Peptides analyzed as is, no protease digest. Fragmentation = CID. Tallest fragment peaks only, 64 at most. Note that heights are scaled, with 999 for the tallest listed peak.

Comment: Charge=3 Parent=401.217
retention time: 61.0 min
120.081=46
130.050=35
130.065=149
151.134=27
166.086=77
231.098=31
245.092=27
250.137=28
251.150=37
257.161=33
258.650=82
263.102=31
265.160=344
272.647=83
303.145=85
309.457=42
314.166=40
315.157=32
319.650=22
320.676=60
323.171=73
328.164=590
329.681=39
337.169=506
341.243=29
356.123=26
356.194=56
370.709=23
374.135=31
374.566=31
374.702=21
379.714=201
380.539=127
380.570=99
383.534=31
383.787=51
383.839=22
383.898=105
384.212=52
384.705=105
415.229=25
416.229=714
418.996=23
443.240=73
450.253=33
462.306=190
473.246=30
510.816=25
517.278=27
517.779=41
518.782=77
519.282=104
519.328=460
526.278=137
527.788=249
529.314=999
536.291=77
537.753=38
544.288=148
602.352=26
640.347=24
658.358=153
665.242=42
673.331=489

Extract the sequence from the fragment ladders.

For the precursor at m/z 401.217 in charge state 3+, the neutral mass is 1200.629 Da.

From a start of water plus a proton (19.018), the y ions read from the C-terminal end:
y1 166.086: +147.068 = F
y2 303.145: +137.059 = H
y3 416.229: +113.084 = L/I
y4 529.314: +113.085 = L/I
y5 658.358: +129.044 = E
Step from the final y ion to the whole peptide (MH+): 543.28 = residues left unassigned

The b series goes from the N-terminus, and its starting value is a proton (1.007):
b2 257.161: +256.154 = a gap (could be K + Q, in either order)
b3 443.240: +186.079 = W
b4 544.288: +101.048 = T
b5 673.331: +129.043 = E

From these steps alone: [gap 256.154]WTELLHF. Leu and Ile weigh the same, so both are written L.

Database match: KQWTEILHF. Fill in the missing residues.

256.154 = KQ (calculated 256.154)
The peptide's calculated mass is 1200.629 Da.

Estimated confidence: 99%
What each peak is:
120.081  b2-H2O++
166.086  y1
231.098  internal TE
251.150  internal LH
257.161  b2
265.160  y4++
272.647  b4++
303.145  y2
320.676  y5-H2O++
328.164  b5-H2O++
329.681  y5++
337.169  b5++
384.705  b6-H2O++
416.229  y3
443.240  b3
450.253  b7++
473.246  y7++
518.782  b8++
526.278  b4-H2O
529.314  y4
544.288  b4
640.347  y5-H2O
658.358  y5
673.331  b5